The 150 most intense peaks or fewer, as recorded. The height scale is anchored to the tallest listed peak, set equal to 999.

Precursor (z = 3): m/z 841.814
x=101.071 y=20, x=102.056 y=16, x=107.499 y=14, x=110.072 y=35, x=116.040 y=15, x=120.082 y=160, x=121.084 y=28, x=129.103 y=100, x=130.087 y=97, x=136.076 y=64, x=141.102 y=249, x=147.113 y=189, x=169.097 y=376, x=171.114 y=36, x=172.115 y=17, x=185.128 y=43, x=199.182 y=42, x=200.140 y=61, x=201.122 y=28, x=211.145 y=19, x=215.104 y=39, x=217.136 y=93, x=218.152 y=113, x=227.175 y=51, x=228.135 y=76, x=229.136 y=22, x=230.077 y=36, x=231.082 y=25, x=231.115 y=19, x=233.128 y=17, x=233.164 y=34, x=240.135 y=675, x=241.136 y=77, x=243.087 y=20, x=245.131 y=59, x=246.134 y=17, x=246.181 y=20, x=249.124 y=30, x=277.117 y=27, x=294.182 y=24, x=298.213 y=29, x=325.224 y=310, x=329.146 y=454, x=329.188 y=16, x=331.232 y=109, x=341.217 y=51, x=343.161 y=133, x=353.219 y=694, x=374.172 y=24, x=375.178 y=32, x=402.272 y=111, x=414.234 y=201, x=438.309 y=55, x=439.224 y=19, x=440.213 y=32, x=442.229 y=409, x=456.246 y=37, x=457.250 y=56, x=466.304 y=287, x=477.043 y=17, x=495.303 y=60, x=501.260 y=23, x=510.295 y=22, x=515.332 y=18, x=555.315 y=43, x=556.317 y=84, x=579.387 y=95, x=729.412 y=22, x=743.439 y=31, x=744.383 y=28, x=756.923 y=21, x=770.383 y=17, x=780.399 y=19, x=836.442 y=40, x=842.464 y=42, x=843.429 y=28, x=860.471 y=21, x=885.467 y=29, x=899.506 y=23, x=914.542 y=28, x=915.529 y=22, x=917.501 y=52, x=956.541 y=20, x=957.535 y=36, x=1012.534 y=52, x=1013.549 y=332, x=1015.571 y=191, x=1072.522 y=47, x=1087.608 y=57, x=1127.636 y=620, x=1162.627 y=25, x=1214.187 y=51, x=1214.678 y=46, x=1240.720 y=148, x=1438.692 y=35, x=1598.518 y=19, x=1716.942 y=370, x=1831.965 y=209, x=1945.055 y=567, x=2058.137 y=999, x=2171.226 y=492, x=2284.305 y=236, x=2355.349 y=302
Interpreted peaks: 147.113 is y1, 218.152 is y2, 331.232 is y3, 402.272 is y4, 743.439 is y8, 756.923 is y15^2+, 1716.942 is y17, 1831.965 is y18, 1945.055 is y19, 2058.137 is y20, 2171.226 is y21, 2284.305 is y22, 2355.349 is y23, 169.097 is b2, 240.135 is b3, 353.219 is b4, 466.304 is b5, 579.387 is b6, 129.103 is y1-H2O, 130.087 is y1-NH3, 200.140 is y2-H2O, 201.122 is y2-NH3, 141.102 is a2, 325.224 is a4, 438.309 is a5, 171.114 is int GL, 185.128 is int AL, 199.182 is int LI-CO, 227.175 is int LI, 298.213 is int ALI, 102.056 is imm. E, 120.082 is imm. F, 121.084 is imm. F M+1, 241.136 is b3 M+1
Putative peptide: PAALIILDGFGLRNETVGNAVALAK
Reliability: 0.99
Runners-up: none found
PTMs: none
Elemental formula: C114H191N31O33
Backbone bonds with an ion: 13 of 24
Species: Bacillus subtilis
Order not shown by the fragments: P1-A2, G9-F10, G11-V17, G18-V21

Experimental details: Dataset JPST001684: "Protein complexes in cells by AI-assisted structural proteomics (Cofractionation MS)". Origin (species): Bacillus subtilis subsp. subtilis str. 168. Sample conditions: strain: 168. The proteins underwent trypsin digestion. MS/MS acquired on Q Exactive.